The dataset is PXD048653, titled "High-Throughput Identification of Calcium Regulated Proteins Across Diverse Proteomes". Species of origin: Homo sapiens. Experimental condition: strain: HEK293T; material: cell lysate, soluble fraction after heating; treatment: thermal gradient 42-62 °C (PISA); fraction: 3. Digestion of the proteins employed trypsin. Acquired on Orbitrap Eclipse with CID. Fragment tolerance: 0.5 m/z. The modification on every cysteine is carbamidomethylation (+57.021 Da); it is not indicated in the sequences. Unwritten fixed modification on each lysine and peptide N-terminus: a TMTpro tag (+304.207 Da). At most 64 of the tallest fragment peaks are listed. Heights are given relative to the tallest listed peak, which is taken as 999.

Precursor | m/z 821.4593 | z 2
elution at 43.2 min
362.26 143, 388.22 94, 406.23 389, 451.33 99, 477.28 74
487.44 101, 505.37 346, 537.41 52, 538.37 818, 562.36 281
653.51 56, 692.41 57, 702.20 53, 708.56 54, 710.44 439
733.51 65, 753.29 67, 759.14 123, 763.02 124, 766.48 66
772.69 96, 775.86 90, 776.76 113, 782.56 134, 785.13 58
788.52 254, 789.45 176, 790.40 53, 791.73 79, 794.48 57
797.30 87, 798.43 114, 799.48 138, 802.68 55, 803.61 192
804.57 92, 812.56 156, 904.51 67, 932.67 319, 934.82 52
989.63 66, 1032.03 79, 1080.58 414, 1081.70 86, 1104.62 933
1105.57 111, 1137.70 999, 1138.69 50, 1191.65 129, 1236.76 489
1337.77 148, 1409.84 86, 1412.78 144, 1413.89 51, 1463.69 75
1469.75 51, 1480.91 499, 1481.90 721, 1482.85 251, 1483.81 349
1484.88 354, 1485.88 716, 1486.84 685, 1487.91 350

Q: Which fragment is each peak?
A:
451.33 → y1 +K
538.37 → y2 +S
653.51 → y3 +D
710.44 → y4 +G
1080.58 → y7 +PCL
1137.70 → y8 +G
1236.76 → y9 +V
406.23 → b1 +T
505.37 → b2 +V
562.36 → b3 +G
932.67 → b6 +PCL
989.63 → b7 +G
1104.62 → b8 +D
1191.65 → b9 +S
692.41 → y4-H2O
487.44 → b2-H2O
477.28 → a2
904.51 → a6
812.56 → precursor-H2O²⁺
1081.70 → y7+i
1105.57 → b8+i
1138.69 → y8+i

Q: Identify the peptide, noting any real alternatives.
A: TVGPCLGDSK
Probability: 99%

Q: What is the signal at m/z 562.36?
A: The m/z 562.36 peak is b3, meaning the first 3 residues (TVG), charge 1+.